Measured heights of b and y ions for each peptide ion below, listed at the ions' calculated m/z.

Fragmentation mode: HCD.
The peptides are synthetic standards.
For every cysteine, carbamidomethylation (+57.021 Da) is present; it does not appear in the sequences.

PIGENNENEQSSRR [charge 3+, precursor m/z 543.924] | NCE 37
• [766.8560, 0.390] y13++
• [710.3140, 1.000] y12++
• [681.8033, 0.050] y11++
• [633.3427, 0.020] y5
• [617.2820, 0.170] y10++
• [560.2605, 0.040] y9++
• [505.2841, 0.010] y4
• [503.2390, 0.030] y8++
• [438.7177, 0.080] y7++
• [317.1750, 0.020] y5++
• [268.1656, 0.020] b3
• [211.1441, 0.060] b2
• [175.1190, 0.090] y1

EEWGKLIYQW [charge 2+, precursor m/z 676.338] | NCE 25
• [1147.5782, 0.520] b9
• [1093.5829, 0.660] y8
• [1019.5197, 0.400] b8
• [907.5036, 0.470] y7
• [856.4564, 0.580] b7
• [850.4822, 0.080] y6
• [743.3723, 0.160] b6
• [722.3872, 0.040] y5
• [630.2882, 0.060] b5
• [609.3031, 0.040] y4
• [574.2928, 0.070] b9++
• [547.2951, 0.180] y8++
• [510.2635, 0.040] b8++
• [502.1932, 0.030] b4
• [496.2191, 0.350] y3
• [445.1718, 0.080] b3
• [333.1557, 0.450] y2
• [259.0925, 0.520] b2
• [205.0972, 1.000] y1

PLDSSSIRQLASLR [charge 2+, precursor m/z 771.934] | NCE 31
• [1368.7482, 0.080] b13
• [1255.6641, 0.020] b12
• [1168.6321, 0.030] b11
• [1097.5950, 0.020] b10
• [984.5109, 0.010] b9
• [856.4523, 0.040] b8
• [723.4072, 0.020] y13++
• [687.4148, 0.040] y6
• [684.8777, 0.010] b13++
• [666.8651, 0.060] y12++
• [628.3357, 0.020] b12++
• [609.3517, 1.000] y11++
• [565.8356, 0.020] y10++
• [559.3562, 0.030] y5
• [522.3196, 0.020] y9++
• [500.2351, 0.010] b5
• [446.2722, 0.030] y4
• [413.2031, 0.020] b4
• [375.2350, 0.030] y3
• [326.1711, 0.060] b3
• [288.2030, 0.020] y2
• [211.1441, 0.050] b2
• [175.1190, 0.200] y1

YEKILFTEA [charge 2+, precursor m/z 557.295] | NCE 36
• [895.4924, 0.188] b7
• [821.4767, 0.156] y7
• [794.4447, 0.281] b6
• [647.3763, 0.500] b5
• [534.2922, 1.000] b4
• [421.2082, 0.375] b3
• [320.1452, 0.281] y3
• [293.1132, 0.500] b2
• [219.0975, 0.281] y2

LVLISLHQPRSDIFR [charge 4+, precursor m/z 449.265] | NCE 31
• [791.4467, 0.030] y13++
• [734.9046, 0.280] y12++
• [678.3625, 1.000] y11++
• [634.8466, 0.110] y10++
• [578.3045, 0.220] y9++
• [560.9896, 0.020] y14+++
• [527.9669, 0.070] y13+++
• [509.7751, 0.070] y8++
• [490.2722, 0.090] y12+++
• [452.5775, 0.110] y11+++
• [445.7458, 0.080] y7++
• [435.2714, 0.060] y3
• [423.5668, 0.020] y10+++
• [385.8721, 0.050] y9+++
• [213.1598, 0.120] b2
• [175.1190, 0.060] y1

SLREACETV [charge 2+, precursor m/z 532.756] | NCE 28
• [947.4251, 0.420] b8
• [864.3880, 0.060] y7
• [846.3774, 1.000] b7
• [717.3348, 0.360] b6
• [557.3042, 0.250] b5
• [486.2671, 0.050] b4
• [474.2162, 0.290] b8++
• [423.6924, 0.140] b7++
• [359.1711, 0.100] b6++
• [357.2245, 0.090] b3
• [219.1339, 0.480] y2
• [201.1234, 0.130] b2
• [118.0863, 0.240] y1